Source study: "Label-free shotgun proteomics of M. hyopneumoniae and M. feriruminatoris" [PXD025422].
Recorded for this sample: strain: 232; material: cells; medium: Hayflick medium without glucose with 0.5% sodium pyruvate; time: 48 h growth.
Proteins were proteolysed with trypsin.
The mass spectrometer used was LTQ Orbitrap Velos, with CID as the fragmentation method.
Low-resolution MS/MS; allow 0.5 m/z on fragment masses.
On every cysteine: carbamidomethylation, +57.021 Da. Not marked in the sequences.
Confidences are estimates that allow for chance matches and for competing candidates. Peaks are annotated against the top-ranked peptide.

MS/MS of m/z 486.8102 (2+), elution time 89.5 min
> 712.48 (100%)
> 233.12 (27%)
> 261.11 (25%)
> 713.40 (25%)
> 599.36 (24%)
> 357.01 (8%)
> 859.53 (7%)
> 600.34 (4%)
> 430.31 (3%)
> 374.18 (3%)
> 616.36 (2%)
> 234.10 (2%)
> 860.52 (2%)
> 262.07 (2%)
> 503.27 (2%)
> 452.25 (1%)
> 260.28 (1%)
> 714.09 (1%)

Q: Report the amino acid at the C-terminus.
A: K = lysine.

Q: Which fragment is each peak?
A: 260.28 y2 +IK; 599.36 y5 +ELP; 712.48 y6 +I; 357.01 y6^2+; 859.53 y7 +F; 430.31 y7^2+; 261.11 b2 +LF; 374.18 b3 +I; 503.27 b4 +E; 616.36 b5 +L; 233.12 a2; 600.34 y5 iso1; 860.52 y7 iso1

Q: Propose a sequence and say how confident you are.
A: LFIELPIK
Probability correct: 99%